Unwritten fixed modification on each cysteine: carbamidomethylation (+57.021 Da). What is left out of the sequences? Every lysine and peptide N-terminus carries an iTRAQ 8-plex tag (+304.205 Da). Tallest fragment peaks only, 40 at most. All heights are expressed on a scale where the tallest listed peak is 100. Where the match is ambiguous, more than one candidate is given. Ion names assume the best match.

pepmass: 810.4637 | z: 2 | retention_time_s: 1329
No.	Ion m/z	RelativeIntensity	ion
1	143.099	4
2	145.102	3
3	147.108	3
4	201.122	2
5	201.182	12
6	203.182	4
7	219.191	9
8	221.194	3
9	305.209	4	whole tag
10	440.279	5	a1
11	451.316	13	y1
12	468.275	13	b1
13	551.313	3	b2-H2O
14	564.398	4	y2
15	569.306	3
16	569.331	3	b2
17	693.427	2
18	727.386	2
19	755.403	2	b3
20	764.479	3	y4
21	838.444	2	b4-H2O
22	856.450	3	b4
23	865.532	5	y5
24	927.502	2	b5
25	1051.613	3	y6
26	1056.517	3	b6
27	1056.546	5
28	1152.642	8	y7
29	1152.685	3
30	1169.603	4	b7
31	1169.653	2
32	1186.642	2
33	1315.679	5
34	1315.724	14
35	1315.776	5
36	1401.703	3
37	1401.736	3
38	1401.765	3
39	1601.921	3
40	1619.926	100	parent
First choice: YTWTAEIK
Confidence: confident, 99%
Mods: only the fixed ones
Measured neutral mass: 1618.913 Da
Residues whose order the peaks leave open: none

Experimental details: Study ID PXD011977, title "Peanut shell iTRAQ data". The origin of the sample is Arachis hypogaea. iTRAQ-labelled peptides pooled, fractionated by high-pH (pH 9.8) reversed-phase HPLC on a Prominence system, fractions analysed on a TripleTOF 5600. Recorded for this sample: run type: fraction series; material: shell; extract: high-pH reversed-phase peptide fraction; itraq channels: mixed treatment conditions. Cleavage enzyme: trypsin. The measurements were made on TripleTOF 5600.